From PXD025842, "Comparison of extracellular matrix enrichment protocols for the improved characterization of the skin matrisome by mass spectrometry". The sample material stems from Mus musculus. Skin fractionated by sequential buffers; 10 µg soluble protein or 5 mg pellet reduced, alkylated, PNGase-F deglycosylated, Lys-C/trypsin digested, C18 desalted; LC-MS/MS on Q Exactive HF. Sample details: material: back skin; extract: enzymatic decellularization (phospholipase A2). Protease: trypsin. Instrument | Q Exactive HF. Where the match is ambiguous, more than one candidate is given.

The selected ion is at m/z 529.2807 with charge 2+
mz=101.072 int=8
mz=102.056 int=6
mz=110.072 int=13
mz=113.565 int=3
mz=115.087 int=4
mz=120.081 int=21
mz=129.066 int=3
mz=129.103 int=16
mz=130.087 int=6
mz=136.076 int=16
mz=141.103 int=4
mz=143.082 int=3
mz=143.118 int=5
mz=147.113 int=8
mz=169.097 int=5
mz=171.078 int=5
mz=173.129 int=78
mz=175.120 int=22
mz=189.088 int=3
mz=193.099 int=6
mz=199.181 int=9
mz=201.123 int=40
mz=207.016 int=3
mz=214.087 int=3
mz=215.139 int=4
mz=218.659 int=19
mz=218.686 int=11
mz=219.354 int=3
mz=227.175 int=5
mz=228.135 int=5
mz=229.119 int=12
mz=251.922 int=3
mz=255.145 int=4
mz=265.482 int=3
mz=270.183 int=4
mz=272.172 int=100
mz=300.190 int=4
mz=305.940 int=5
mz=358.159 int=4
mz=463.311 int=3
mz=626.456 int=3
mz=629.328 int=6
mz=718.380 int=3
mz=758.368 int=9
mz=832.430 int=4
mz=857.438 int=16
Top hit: TVVEELDPR [tentative, 50%]; or TVVEEIDPR [tentative, 50%]
Neutral mass: 1056.547 Da
Peak assignments for the leading candidate:
272.172 → y2
173.129 → a2
201.123 → b2
175.120 → y1
857.438 → y7
229.119 → internal VE
758.368 → y6
629.328 → y5
102.056 → immonium E
358.159 → internal VEE
255.145 → y2-NH3
300.190 → b3